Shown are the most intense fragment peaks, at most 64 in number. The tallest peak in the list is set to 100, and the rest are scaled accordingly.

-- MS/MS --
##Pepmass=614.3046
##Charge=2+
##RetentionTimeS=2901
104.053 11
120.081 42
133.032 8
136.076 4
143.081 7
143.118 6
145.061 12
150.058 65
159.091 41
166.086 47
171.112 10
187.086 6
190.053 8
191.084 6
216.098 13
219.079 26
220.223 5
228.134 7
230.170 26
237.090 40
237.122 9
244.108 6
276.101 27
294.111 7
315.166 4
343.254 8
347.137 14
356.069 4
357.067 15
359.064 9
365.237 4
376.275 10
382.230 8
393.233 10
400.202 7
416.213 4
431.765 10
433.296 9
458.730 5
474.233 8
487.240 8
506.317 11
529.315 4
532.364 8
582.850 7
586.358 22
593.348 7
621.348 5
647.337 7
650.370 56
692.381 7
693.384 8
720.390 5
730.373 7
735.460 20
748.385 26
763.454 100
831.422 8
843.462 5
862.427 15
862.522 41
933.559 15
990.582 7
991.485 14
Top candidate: [+229.1629]-IC[+57.0215]SGTWGAF, probability 0.99
Mods: a TMT 6/10/11-plex tag on the N-terminus and carbamidomethylation on C2
Chemical formula: C53[13C]4H83N12[15N]O15S
Calculated monoisotopic mass: 1226.5957 Da
Error: -0.8 ppm
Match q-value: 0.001
Termini: one end was not made by the enzyme
Order not shown by the fragments: C2-G4, W6-G7
Identified fragments: 166.086 y(1), 237.122 y(2), 343.254 b(1), 647.337 b(4), 748.385 b(5), 991.485 b(7), 730.373 b(5)-H2O, 720.390 a(5), 120.081 immonium F, 159.091 immonium W, 230.170 cleaved tag

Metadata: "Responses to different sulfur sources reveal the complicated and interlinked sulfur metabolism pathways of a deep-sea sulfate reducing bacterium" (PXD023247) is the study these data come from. The material is from Oceanidesulfovibrio marinus. Conditions of this sample: run type: fraction series; strain: CS1; material: cells. The proteins underwent trypsin digestion. The instrument in this experiment was Q Exactive Plus; ions were fragmented by HCD.